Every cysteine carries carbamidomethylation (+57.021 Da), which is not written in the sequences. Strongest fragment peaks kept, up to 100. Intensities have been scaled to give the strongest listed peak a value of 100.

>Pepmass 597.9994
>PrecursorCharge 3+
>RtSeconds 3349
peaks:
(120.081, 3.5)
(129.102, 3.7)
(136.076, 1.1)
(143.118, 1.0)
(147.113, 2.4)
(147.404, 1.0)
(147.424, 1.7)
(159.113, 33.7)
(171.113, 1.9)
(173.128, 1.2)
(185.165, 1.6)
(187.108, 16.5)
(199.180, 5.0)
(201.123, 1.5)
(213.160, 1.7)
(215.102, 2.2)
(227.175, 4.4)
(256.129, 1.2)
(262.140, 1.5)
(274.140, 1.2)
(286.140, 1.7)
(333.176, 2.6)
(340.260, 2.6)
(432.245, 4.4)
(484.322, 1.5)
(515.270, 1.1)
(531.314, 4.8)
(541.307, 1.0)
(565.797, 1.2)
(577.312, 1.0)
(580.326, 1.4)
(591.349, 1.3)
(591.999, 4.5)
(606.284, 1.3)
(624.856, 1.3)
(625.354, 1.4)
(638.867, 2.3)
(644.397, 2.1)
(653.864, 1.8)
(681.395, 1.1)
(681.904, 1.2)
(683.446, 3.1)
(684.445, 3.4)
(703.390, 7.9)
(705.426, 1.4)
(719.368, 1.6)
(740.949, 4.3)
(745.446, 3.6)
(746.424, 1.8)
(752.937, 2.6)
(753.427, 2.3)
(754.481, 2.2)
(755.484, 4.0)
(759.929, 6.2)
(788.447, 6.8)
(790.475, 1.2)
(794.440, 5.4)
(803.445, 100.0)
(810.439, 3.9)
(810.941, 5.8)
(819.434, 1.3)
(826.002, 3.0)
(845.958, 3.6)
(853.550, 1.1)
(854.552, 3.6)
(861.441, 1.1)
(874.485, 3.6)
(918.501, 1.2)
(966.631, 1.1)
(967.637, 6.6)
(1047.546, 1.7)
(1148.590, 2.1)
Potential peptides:
- SVSIERFVETLVVADK | 0.99
PTMs: none | Chemical formula: C80H134N20O26 | Precursor neutral mass: 1790.976 Da
Explained peaks: imm(F) 120.081 | y1-H2O 129.102 | int(VA-CO) 143.118 | y1 147.113 | a2 159.113 | int(VA) 171.113 | int(SI-CO) 173.128 | int(LV-CO) 185.165 | b2 187.108 | int(SI) 201.123 | int(LV) 213.160 | b3-H2O 256.129 | y2 262.140 | b3 274.140 | int(VAD) 286.140 | y3 333.176 | y4 432.245 | b9-H2O^2+ 515.270 | y5 531.314 | b10-H2O^2+ 565.797 | parent-H2O^3+ 591.999 | y11^2+ 638.867 | y6 644.397 | y12^2+ 703.390 | y7 745.446 | y13^2+ 759.929 | y14-H2O^2+ 794.440 | y14^2+ 803.445 | b7 819.434 | y8 874.485 | b8 918.501 | b9 1047.546 | b10 1148.590

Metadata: Sample conditions: run type: standard. Fragmentation was done with HCD. Origin: chemical peptide synthesis.